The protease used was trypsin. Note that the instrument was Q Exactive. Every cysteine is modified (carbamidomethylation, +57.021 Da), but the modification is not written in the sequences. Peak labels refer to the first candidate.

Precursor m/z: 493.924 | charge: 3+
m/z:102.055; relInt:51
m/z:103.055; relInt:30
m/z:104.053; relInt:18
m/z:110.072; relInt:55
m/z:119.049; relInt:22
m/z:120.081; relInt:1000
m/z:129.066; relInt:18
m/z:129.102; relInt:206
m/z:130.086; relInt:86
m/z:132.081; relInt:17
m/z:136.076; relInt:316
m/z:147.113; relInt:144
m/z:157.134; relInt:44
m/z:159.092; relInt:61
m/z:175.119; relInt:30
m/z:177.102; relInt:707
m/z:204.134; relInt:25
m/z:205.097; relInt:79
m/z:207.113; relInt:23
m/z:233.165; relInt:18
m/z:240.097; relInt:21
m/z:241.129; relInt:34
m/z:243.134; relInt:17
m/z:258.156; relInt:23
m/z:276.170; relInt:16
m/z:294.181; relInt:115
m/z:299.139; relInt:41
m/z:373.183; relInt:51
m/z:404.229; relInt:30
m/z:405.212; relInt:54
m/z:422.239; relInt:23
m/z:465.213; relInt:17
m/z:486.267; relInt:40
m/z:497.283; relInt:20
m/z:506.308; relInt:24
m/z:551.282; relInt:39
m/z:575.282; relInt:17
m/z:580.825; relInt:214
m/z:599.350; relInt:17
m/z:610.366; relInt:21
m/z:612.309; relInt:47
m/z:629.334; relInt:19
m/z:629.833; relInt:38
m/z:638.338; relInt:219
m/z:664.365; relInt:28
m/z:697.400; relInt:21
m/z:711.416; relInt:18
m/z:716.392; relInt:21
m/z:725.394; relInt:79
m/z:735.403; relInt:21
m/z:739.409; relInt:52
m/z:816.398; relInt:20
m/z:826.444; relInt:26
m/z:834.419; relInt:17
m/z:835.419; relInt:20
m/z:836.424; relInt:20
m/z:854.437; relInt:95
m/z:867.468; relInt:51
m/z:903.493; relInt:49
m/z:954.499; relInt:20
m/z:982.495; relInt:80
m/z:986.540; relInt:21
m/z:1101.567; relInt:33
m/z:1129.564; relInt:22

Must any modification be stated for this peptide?
Nope.

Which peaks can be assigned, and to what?
120.081 -> imm F | 177.102 -> a2 | 638.338 -> y11++ | 580.825 -> y10++ | 129.102 -> y1-H2O | 147.113 -> y1 | 294.181 -> y2 | 130.086 -> y1-NH3 | 205.097 -> b2 | 405.212 -> y3-NH3 | 373.183 -> b7++ | 102.055 -> imm E | 903.493 -> y8 | 551.282 -> y4 | 404.229 -> y3-H2O | 664.365 -> y5 | 258.156 -> int. TR | 422.239 -> y3 | 735.403 -> y6 | 816.398 -> b8 | 629.334 -> y11-H2O++ | 243.134 -> int. LE | 276.170 -> y2-H2O

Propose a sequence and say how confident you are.
GFDTRPAALEQFK
How sure: 99%
Next best: none close

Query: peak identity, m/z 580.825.
It is y10++ at m/z 580.825: the last 10 residues (TRPAALEQFK), charge 2+.

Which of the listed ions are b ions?
b2, b7 and b8.

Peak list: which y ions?
y1, y2, y3, y4, y5, y6, y8, y10 and y11.